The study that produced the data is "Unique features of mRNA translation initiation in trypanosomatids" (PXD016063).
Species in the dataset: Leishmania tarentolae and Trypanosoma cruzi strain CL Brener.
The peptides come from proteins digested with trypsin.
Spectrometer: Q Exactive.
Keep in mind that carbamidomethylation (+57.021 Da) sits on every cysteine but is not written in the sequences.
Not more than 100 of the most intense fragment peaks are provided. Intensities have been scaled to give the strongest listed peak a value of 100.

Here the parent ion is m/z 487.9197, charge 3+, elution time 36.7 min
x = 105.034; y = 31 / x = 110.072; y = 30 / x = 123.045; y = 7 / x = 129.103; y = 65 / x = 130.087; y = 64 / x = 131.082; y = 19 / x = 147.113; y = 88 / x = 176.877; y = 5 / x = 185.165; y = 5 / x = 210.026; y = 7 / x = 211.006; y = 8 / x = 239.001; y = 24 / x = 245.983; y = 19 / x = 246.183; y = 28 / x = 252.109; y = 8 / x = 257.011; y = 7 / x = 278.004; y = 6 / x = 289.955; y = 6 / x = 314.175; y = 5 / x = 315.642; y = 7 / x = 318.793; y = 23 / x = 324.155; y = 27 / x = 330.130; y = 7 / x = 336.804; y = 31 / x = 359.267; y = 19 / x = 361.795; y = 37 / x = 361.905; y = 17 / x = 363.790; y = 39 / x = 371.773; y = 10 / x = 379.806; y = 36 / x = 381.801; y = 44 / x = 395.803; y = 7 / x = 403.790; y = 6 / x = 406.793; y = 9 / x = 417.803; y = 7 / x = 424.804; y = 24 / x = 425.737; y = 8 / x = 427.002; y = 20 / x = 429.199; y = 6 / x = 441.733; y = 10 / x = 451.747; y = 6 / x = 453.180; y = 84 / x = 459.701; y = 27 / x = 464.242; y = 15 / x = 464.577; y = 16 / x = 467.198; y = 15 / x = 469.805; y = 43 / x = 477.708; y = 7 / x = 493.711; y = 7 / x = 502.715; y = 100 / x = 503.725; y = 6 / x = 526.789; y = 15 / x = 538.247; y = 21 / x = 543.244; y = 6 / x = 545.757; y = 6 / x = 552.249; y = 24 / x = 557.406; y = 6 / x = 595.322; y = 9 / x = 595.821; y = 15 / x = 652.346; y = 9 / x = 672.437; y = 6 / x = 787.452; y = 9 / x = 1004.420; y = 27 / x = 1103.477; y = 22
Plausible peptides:
1. ASNHGAHDDVVLVK (confidence 99%)
Mods: none; Formula: C62H100N20O21; Calculated monoisotopic mass: 1460.7372 Da; Backbone bonds with an ion: 13 of 13; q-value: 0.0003; Neutral mass: 1460.737 Da
Peak identities: y1 +K (147.113); y2 +V (246.183); y3 +L (359.267); y5 +VV (557.406); y6 +D (672.437); y7 +D (787.452); y10^2+ +GAH (526.789); y11^2+ +H (595.322); y12^2+ +N (652.346); y13^3+ +S (464.242); b5 (467.198); b6 +A (538.247); b9^2+ +HDD (453.180); b10 +V (1004.420); b10^2+ (502.715); b11 +V (1103.477); b11^2+ (552.249); y1-H2O (129.103); y1-NH3 (130.087); b10-H2O^2+ (493.711); b11-H2O^2+ (543.244); a2 (131.082); internal NH (252.109); internal DVV (314.175); internal DDV (330.130); internal DDVV (429.199); imm. H (110.072); y13^3+ isotope (464.577)